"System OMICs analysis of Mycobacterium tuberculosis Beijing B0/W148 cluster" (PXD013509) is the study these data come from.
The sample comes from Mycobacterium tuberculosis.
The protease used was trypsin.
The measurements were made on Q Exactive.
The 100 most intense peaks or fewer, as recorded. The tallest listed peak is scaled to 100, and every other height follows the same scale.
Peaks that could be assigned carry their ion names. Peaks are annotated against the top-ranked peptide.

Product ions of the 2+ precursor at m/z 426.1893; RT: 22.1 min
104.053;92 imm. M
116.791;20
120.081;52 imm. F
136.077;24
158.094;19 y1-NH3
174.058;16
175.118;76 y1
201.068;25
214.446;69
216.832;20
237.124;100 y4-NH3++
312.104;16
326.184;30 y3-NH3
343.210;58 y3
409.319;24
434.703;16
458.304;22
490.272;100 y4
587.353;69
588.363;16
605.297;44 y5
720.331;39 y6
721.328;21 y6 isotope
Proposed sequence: MDDFPAR
Reliability: 0.99
Not ruled out: none close
Modified residues: none
Backbone bonds with an ion: 5 of 6
Taxon: Mycobacterium tuberculosis